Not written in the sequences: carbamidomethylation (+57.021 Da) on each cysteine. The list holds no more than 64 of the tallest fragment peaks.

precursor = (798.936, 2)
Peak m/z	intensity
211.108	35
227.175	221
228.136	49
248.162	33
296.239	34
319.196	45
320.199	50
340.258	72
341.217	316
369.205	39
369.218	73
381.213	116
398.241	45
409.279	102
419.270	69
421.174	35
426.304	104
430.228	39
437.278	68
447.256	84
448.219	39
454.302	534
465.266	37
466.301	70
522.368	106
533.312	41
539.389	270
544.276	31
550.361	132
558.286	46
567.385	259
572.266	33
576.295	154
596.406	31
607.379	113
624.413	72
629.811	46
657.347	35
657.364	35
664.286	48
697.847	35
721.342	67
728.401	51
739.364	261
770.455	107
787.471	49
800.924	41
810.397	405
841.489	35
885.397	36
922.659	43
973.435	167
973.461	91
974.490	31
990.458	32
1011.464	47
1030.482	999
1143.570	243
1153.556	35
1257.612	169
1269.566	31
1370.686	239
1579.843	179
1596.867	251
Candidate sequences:
#1 LLLNLGYAYEQATK 0.99
PTMs: none; Chemical formula: C74H117N17O22; Theoretical neutral mass: 1595.8559 Da; Backbone bonds with an ion: 11 of 13; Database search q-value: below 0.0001; Protein's organism: Caulobacter vibrioides; Observed mass: 1595.857 Da; Stretches of unproven order: T13-K14
Annotation:
ion	m/z
y2+ +TK	248.162
y3+ +A	319.196
y4+ +Q	447.256
y5+ +E	576.295
y6+ +Y	739.364
y7+ +A	810.397
y8+ +Y	973.461
y9+ +G	1030.482
y10+ +L	1143.570
y11+ +N	1257.612
y12+ +L	1370.686
b2+ +LL	227.175
b3+ +L	340.258
b4+ +N	454.302
b5+ +L	567.385
b6+ +G	624.413
b7+ +Y	787.471
y4-NH3+	430.228
y5-H2O+	558.286
y6-H2O+	721.342
b4-NH3+	437.278
b5-NH3+	550.361
b6-NH3+	607.379
b7-NH3+	770.455
b8-NH3+	841.489
a4+	426.304
a5+	539.389
prec+	1596.867
LN internal	228.136
LLN internal	341.217
LNLG internal	398.241
YEQ internal	421.174
NLGY internal	448.219

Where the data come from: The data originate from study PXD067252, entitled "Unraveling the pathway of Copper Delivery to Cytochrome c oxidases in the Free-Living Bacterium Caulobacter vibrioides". Species sampled: Caulobacter vibrioides NA1000. Recorded for this sample: strain: NA1000; material: whole cells. Proteins were proteolysed with trypsin. Spectrometer: timsTOF Pro.